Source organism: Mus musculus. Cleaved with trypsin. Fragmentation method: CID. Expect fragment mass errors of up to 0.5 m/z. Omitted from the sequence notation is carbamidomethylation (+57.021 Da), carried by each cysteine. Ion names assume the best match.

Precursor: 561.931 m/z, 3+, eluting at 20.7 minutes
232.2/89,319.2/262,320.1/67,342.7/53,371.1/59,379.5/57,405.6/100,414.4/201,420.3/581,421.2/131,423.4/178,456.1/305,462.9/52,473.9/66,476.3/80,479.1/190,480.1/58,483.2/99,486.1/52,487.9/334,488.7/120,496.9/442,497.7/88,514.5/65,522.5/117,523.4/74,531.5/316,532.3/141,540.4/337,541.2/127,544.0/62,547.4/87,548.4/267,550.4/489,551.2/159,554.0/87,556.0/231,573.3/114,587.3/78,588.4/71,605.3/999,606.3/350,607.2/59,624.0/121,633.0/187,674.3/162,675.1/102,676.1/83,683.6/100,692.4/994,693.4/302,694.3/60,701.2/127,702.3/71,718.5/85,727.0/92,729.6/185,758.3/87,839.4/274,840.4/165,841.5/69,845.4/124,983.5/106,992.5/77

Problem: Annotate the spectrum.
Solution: 232.2 = y2 +GR, 319.2 = y3 +S, 420.3 = y4 +T, 548.4 = y5 +Q, 605.3 = y6 +G, 692.4 = y7 +S, 839.4 = y8 +F, 983.5 = y10 +GS, 573.3 = b6, 701.2 = b7 +Q, 758.3 = b8 +G, 845.4 = b9 +S, 423.4 = b9^2+, 992.5 = b10 +F, 496.9 = b10^2+, 540.4 = b11^2+ +S, 633.0 = b13^2+ +GQ, 683.6 = b14^2+ +T, 727.0 = b15^2+ +S, 587.3 = y6-H2O, 414.4 = b9-H2O^2+, 487.9 = b10-H2O^2+, 531.5 = b11-H2O^2+, 624.0 = b13-H2O^2+, 674.3 = y7-H2O or b14-H2O^2+, 421.2 = y4 M+1, 606.3 = y6 M+1, 693.4 = y7 M+1, 702.3 = b7 M+1, 840.4 = y8 M+1

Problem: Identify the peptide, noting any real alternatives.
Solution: SSRGGQQGSFSGQTSGR, probability 0.99